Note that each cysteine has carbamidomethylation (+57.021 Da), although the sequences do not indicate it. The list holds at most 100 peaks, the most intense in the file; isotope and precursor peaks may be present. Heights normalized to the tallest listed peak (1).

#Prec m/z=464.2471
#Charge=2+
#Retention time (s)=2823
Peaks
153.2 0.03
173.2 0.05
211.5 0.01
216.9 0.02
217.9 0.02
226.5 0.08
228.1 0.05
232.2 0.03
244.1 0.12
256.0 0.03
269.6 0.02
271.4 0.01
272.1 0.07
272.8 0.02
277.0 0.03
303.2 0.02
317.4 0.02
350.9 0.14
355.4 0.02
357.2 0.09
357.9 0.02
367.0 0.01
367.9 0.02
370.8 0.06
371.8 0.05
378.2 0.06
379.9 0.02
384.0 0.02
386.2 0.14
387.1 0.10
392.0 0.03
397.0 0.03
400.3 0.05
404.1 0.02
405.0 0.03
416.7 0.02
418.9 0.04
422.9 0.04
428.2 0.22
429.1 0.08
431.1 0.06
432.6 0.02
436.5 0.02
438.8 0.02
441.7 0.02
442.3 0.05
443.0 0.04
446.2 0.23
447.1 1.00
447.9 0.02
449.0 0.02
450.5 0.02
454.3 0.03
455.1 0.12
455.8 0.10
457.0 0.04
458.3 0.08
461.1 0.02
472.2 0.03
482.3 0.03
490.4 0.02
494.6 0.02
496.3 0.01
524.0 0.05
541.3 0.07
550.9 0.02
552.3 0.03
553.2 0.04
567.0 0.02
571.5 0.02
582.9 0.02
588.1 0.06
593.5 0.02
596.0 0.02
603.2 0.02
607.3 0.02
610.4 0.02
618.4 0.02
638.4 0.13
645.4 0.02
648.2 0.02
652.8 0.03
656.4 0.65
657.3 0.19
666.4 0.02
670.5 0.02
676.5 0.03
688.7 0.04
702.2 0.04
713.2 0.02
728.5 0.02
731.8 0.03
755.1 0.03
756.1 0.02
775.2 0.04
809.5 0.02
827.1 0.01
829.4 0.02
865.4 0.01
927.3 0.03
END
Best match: DGVDLAGFK(+6.02)
Reliability: near certain
Modifications: a heavy SILAC label on K9
Molecular formula: C35[13C]6H64N10O14
Mass error: -0.9 ppm
Bond coverage: 5 of 8
Observed mass: 926.480 Da
Identified fragments: 153.2 is y1+; 357.2 is y3+; 428.2 is y4+; 541.3 is y5+; 656.4 is y6+; 272.1 is b3+; 775.2 is b8+; 638.4 is y6-H2O+; 482.3 is b5-H2O+; 553.2 is b6-H2O+; 244.1 is a3+; 472.2 is a5+; 455.1 is p-H2O++; 429.1 is y4+ M+1; 657.3 is y6+ M+1

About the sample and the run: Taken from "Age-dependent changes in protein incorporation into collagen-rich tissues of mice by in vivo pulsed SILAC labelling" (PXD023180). The sample was taken from Mus musculus. Digestion of the proteins employed trypsin. MS2 fragmentation method: CID. Fragment m/z values are accurate only to about 0.5.